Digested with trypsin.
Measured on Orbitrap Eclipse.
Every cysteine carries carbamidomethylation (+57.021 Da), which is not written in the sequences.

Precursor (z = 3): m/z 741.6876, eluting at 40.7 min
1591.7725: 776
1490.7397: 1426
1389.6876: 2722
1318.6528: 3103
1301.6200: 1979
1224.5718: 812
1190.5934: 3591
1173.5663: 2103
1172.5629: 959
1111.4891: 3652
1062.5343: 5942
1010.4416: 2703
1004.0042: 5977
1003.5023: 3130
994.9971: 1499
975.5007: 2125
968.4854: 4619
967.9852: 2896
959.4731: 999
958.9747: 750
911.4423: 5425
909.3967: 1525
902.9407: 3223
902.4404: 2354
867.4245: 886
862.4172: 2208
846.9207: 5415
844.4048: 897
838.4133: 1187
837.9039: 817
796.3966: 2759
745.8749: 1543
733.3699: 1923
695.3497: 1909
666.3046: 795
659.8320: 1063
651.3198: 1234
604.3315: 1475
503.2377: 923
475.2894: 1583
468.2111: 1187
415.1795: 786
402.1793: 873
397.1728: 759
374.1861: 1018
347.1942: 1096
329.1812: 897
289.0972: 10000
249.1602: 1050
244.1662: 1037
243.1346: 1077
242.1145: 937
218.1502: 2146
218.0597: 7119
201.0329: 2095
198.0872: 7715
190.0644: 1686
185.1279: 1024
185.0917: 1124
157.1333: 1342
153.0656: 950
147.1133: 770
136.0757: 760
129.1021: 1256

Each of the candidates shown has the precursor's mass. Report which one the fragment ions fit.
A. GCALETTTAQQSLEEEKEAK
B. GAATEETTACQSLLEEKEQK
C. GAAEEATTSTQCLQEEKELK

A, which is GCALETTTAQQSLEEEKEAK. The b and y ions that match come to 25 for A, 1 for B and 1 for C.

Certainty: confident
Annotation: y_1 = 147.1133, y_2 = 218.1502, y_3 = 347.1942, y_4 = 475.2894, y_5 = 604.3315, y_6 = 733.3699, y_7 = 862.4172, y_8 = 975.5007, y_9 = 1062.5343, y_10 = 1190.5934, y_11 = 1318.6528, y_11^2+ = 659.8320, y_12 = 1389.6876, y_12^2+ = 695.3497, y_13 = 1490.7397, y_13^2+ = 745.8749, y_14 = 1591.7725, y_14^2+ = 796.3966, y_15^2+ = 846.9207, y_16^2+ = 911.4423, y_17^2+ = 967.9852, y_18^2+ = 1003.5023, b_2 = 218.0597, b_3 = 289.0972, b_4 = 402.1793, y_1-18 = 129.1021, y_3-18 = 329.1812, y_7-18 = 844.4048, y_10-17 = 1173.5663, y_11-17 = 1301.6200, y_11-17^2+ = 651.3198, y_15-17^2+ = 838.4133, y_16-18^2+ = 902.4404, y_17-18^2+ = 958.9747, y_17-17^2+ = 959.4731, y_18-17^2+ = 994.9971, a_2 = 190.0644, a_4 = 374.1861, AL-28 internal = 157.1333, AL internal = 185.1279, LE internal = 243.1346, y_16-18^2+ isotope = 902.9407, y_17^2+ isotope = 968.4854, y_18^2+ isotope = 1004.0042
Probable co-eluting peptide: TGTLTTNEMTCVR/2 at m/z 742.35, with y_5 = 666.3046, y_7 = 909.3967, y_8 = 1010.4416, y_9 = 1111.4891, y_10 = 1224.5718